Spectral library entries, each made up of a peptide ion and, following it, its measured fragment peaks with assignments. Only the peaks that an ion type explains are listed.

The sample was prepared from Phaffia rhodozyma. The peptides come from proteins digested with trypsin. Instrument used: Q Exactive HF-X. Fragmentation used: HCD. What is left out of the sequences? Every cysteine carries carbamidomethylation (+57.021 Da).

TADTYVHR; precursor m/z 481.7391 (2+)
145.097, 100 (a2) | 790.383, 87 (y6) | 235.144, 60 (internal YV-CO) | 175.119, 60 (y1)
136.076, 58 (imm(Y)) | 173.092, 56 (b2) | 675.358, 46 (y5) | 159.076, 38 (internal AD-CO)
411.246, 32 (y3) | 574.309, 28 (y4) | 187.071, 23 (internal AD) | 110.072, 19 (imm(H))
312.178, 19 (y2) | 288.118, 19 (b3) | 263.139, 14 (internal YV) | 189.087, 12 (internal DT-CO)
861.420, 12 (y7) | 772.373, 10 (y6-H2O) | 395.694, 10 (y6^2) | 217.082, 10 (internal DT)
338.182, 9 (y5^2) | 155.082, 9 (b2-H2O) | 431.214, 9 (y7^2) | 270.109, 8 (b3-H2O)
237.135, 6 (internal VH) | 287.658, 6 (y4^2) | 389.167, 5 (b4) | 199.071, 5 (internal DT-H2O)
386.689, 5 (y6-H2O^2) | 158.093, 5 (y1-NH3) | 371.155, 4 (b4-H2O) | 295.151, 4 (y2-NH3)
209.140, 4 (internal VH-CO)
Reliability: 99%

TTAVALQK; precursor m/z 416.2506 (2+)
130.086, 100 (y1-NH3) | 629.397, 97 (y6) | 175.108, 75 (a2) | 147.113, 69 (y1)
129.102, 67 (y1-H2O) | 242.150, 54 (internal AVA) | 558.360, 50 (y5) | 459.292, 47 (y4)
185.092, 42 (b2-H2O) | 203.103, 39 (b2) | 275.171, 29 (y2) | 256.129, 28 (b3-H2O)
258.145, 27 (y2-NH3) | 388.254, 21 (y3) | 257.161, 16 (y2-H2O) | 730.445, 15 (y7)
355.234, 10 (internal AVAL)
Reliability: 99%

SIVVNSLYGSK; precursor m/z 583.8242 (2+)
173.128, 100 (a2) | 201.123, 64 (b2) | 768.388, 31 (y7) | 966.526, 28 (y9)
867.455, 27 (y8) | 129.102, 23 (y1-H2O) | 300.191, 14 (b3) | 454.229, 14 (y4)
136.076, 10 (imm(Y)) | 654.344, 10 (y6) | 291.166, 10 (y3) | 567.312, 4 (y5)
147.113, 4 (y1) | 315.166, 3 (internal NSL) | 751.360, 3 (y7-NH3) | 183.113, 3 (b2-H2O)
301.150, 3 (internal VNS) | 130.086, 3 (y1-NH3) | 750.376, 2 (y7-H2O) | 436.218, 2 (y4-H2O)
414.235, 2 (internal VNSL) | 948.511, 2 (y9-H2O)
Reliability: 99%

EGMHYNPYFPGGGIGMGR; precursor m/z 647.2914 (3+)
801.403, 100 (y9) | 401.205, 63 (y9^2) | 120.081, 56 (imm(F)) | 732.276, 51 (b6)
704.350, 50 (y8) | 136.076, 24 (imm(Y)) | 175.119, 22 (y1) | 420.202, 19 (y4)
948.470, 17 (y10) | 714.266, 15 (b6-H2O) | 992.389, 12 (b8) | 415.169, 12 (b7^2)
110.072, 11 (imm(H)) | 1139.468, 10 (b9) | 618.235, 7 (b5) | 212.103, 7 (internal PGG)
590.308, 6 (y6) | 382.208, 5 (internal PGGGI) | 437.160, 5 (b4-H2O) | 269.125, 5 (internal PGGG)
974.382, 5 (b8-H2O) | 829.331, 4 (b7) | 366.643, 4 (b6^2) | 232.141, 4 (y2)
455.170, 4 (b4) | 474.741, 3 (y10^2)
Reliability: 99%